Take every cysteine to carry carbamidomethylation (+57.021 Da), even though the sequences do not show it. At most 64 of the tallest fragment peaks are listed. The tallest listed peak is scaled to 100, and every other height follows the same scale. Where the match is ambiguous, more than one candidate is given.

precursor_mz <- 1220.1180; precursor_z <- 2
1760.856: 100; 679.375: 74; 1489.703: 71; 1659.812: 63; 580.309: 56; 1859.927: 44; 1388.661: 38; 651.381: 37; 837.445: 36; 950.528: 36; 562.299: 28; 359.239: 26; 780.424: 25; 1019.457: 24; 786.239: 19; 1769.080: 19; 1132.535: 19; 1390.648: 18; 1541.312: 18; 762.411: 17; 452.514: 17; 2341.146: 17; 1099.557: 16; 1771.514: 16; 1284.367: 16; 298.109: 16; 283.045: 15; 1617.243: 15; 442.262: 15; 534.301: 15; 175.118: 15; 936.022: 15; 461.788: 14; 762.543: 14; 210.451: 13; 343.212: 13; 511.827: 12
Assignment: LELSHVTGITGAQINEAACDLAR
Assignment confidence: highly likely
Other candidates: none close
Chemical formula: C102H171N31O36S | Monoisotopic mass: 2438.2224 Da | Mass error: -0.4 ppm | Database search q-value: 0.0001
Matched peaks:
y17 1760.856
b6 679.375
y14 1489.703
y16 1659.812
b5 580.309
y18 1859.927
y13 1388.661
a6 651.381
b8 837.445
b9 950.528
b5-H2O 562.299
y3 359.239
b7 780.424
y9 1019.457
y10 1132.535
b7-H2O 762.411
y1 175.118

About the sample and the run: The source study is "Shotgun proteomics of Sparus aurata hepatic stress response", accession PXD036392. The sample under study is from Sparus aurata. The sample: material: liver; trial: net handling; time: 45 days. Proteins were cut into peptides with trypsin. Data acquired on Q Exactive.